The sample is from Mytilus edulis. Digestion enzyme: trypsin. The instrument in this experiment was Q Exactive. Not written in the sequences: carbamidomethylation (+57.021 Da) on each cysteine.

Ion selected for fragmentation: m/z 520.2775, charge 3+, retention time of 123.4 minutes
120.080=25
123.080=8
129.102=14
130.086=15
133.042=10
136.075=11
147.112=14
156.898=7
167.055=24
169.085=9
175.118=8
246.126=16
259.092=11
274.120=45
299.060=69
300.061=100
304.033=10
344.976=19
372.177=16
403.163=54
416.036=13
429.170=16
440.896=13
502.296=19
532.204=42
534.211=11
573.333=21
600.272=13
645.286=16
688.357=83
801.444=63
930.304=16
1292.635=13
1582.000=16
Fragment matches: {"688.36": "y6", "801.44": "y7", "403.16": "b3", "274.12": "b2", "532.20": "b4", "573.33": "y5", "502.30": "y4", "645.29": "b5", "372.18": "LEE internal", "429.17": "DANQ internal", "246.13": "a2", "130.09": "y1-NH3", "129.10": "y1-H2O", "147.11": "y1", "259.09": "EE internal", "133.04": "a1"}
Top candidate: CLEELLLDANQLK
Certainty: very strong, 99%
Modifications: only the fixed ones; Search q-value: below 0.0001; Order not fixed by the main ion series: C1-L2, N10-L12